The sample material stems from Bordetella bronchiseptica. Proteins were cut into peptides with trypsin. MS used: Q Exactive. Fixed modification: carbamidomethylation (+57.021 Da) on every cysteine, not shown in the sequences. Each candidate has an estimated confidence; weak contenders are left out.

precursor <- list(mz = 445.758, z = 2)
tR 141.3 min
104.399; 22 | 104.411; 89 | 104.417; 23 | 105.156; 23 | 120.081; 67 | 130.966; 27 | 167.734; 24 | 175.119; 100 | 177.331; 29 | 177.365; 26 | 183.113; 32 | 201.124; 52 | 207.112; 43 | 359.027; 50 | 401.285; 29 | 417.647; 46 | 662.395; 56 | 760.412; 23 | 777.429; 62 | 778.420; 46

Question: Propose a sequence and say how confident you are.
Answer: IDNFLLR
Probability correct: 98%
Alternatives: n/a

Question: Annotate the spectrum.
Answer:
120.08 → imm F
175.12 → y1
201.12 → a2
401.29 → y3
662.40 → y5
760.41 → y6-NH3
777.43 → y6

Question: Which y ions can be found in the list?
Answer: y1, y3, y5 and y6.

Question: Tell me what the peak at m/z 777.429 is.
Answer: You are looking at y6 at m/z 777.429, which corresponds to the last 6 residues (DNFLLR), charge 1+.

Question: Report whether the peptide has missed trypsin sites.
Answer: No, none.